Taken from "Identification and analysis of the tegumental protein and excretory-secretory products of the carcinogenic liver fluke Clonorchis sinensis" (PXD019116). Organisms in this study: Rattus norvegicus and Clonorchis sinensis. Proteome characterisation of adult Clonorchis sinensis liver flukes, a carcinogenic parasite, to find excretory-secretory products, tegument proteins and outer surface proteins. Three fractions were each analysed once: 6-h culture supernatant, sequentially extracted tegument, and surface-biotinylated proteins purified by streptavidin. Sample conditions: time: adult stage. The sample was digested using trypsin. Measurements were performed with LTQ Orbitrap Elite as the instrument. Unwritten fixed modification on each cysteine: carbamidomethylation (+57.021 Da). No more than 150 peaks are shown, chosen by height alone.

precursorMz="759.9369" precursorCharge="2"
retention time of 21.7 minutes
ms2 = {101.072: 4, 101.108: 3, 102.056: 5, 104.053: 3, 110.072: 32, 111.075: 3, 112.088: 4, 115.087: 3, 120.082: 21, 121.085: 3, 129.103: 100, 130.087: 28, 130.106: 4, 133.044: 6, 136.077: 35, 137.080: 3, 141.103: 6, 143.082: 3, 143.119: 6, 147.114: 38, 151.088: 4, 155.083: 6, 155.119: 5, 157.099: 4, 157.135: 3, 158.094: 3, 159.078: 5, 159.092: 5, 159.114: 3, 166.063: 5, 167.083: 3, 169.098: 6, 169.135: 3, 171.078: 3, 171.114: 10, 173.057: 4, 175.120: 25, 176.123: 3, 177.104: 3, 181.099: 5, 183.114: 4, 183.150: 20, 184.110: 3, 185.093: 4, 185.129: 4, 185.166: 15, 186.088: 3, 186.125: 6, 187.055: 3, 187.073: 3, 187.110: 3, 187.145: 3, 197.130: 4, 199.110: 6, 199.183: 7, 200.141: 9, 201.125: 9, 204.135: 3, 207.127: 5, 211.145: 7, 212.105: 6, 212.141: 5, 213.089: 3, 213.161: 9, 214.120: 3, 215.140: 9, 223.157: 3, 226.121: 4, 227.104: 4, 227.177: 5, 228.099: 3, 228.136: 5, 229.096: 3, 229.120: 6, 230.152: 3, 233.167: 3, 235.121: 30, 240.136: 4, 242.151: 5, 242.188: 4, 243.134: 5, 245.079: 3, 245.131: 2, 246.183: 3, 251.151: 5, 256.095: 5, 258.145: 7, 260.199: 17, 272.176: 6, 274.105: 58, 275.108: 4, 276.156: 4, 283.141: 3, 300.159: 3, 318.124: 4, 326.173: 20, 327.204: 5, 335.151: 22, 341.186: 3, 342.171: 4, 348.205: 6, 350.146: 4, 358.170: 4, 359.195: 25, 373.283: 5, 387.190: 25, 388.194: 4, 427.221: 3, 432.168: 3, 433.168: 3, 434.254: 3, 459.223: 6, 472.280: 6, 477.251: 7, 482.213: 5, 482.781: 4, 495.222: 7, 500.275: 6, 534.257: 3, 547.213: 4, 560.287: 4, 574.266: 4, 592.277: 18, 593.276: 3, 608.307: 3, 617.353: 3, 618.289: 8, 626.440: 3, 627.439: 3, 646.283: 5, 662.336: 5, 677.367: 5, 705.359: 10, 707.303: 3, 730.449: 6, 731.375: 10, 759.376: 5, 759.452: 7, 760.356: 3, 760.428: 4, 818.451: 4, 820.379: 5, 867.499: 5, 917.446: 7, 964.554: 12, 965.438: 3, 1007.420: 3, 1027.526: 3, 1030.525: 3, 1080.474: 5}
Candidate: KTPLDPHLEDLIK
Reliability: 0.99
Chemical formula: C69H115N17O21; Mass error: +9.1 ppm; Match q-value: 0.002; Order not shown by the fragments: K1-T2, L4-D5, H7-L8, E9-D10
Labelled peaks:
  129.103 y(1)-H2O+
  147.114 y(1)+
  110.072 imm. H
  130.087 y(1)-NH3+
  260.199 y(2)+
  964.554 y(8)+
  212.141 b(2)-H2O+
  373.283 y(3)+
  102.056 imm. E
  327.204 b(3)+
  867.499 y(7)+
  130.106 y(1)-H2O+ 13C
  482.781 y(8)++
  242.188 y(2)-H2O+
  434.254 y(7)++
  230.152 b(2)+
  617.353 y(5)+
  111.075 imm. H 13C
  101.108 a(1)+